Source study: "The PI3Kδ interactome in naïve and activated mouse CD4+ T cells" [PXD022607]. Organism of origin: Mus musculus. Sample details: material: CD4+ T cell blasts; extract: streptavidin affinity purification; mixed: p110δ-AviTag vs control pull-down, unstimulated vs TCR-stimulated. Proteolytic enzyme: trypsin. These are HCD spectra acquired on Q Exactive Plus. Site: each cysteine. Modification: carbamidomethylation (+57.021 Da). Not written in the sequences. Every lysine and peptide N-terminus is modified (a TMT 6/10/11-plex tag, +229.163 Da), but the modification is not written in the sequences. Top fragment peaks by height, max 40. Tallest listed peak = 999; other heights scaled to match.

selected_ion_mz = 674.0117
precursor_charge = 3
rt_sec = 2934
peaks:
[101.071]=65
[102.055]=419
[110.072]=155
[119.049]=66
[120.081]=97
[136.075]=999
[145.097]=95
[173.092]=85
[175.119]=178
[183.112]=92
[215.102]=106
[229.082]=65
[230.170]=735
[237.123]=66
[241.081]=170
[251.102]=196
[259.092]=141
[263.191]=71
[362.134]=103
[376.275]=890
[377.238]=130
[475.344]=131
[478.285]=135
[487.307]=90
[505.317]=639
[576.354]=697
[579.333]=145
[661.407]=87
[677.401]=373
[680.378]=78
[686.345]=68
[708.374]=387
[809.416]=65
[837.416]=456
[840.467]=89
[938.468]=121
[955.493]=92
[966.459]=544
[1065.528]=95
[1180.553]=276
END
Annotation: immonium E = 102.055, immonium F = 120.081, immonium Y = 136.075, internal TA-CO = 145.097, internal TA = 173.092, internal VD = 215.102, whole tag = 230.170, internal EE-H2O = 241.081, internal EE = 259.092, y1+ = 376.275, b1+ = 377.238, b2+ = 478.285, y2-H2O+ = 487.307, y2+ = 505.317, y3+ = 576.354, b3+ = 579.333, y4+ = 677.401, a4+ = 680.378, b4+ = 708.374, b5+ = 837.416, y5+ = 840.467, y6-NH3+ = 938.468, y6+ = 955.493, b6+ = 966.459, b7+ = 1065.528, b8+ = 1180.553
First choice: FTTEEEVDYTAEK, probability 90%
Elemental formula: C84[13C]8H140N16[15N]2O32
Monoisotopic mass: 2019.0090 Da
Precursor error: +2.1 ppm
Intensity explained: 85%
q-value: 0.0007
Neutral mass: 2019.013 Da